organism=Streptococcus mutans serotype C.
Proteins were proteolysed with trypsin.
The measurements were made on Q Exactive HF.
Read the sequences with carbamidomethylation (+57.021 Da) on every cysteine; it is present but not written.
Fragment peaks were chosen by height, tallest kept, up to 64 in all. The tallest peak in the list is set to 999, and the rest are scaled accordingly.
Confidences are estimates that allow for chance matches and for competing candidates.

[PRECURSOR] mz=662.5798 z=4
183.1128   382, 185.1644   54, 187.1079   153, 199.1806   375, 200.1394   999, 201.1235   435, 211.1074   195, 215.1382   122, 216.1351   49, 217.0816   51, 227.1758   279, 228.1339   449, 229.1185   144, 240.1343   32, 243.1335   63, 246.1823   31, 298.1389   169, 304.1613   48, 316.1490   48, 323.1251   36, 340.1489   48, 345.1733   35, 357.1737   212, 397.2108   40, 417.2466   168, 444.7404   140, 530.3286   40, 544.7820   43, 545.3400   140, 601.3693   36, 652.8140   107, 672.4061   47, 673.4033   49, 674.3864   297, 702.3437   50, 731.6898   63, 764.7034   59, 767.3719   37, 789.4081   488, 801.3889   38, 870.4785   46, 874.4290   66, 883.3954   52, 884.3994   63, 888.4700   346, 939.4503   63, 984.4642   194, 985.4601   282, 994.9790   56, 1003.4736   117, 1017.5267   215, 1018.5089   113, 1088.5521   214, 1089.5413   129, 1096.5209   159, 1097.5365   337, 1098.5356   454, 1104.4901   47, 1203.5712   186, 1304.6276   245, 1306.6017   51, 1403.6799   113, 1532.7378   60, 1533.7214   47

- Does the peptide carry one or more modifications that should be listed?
  Modifications to report: none.

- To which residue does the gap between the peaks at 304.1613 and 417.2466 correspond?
  The peaks are 113.0853 apart, matching leucine or isoleucine (L/I) with residue mass 113.0841.

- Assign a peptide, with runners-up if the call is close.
  NLEVSVEESKEVTDAEVDEKIER 99%

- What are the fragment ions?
  internal-VT-H2O at 183.1128; internal-VS at 187.1079; a2 at 200.1394; internal-VT at 201.1235; b2-NH3 at 211.1074; internal-LE-CO at 215.1382; internal-SK at 216.1351; internal-ES at 217.0816; b2 at 228.1339; internal-EV at 229.1185; internal-LE at 243.1335; internal-EVS-H2O at 298.1389; y2 at 304.1613; internal-EVS at 316.1490; b3-NH3 at 340.1489; internal-ESK at 345.1733; b3 at 357.1737; y3 at 417.2466; y7(2+) at 444.7404; y9(2+) at 544.7820; y4 at 545.3400; y11(2+) at 652.8140; y5 at 674.3864; y12(2+) at 702.3437; y6 at 789.4081; y7-H2O at 870.4785; y15(2+) at 874.4290; b8-NH3 at 883.3954; y7 at 888.4700; y17-NH3(2+) at 994.9790; y17(2+) at 1003.4736; y8 at 1017.5267; y9 at 1088.5521; y19(2+) at 1096.5209; b10-H2O at 1097.5365; b10-NH3 at 1098.5356; y10 at 1203.5712; y11 at 1304.6276; y12 at 1403.6799; y13 at 1532.7378

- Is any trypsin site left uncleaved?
  2 (after K10 and K20).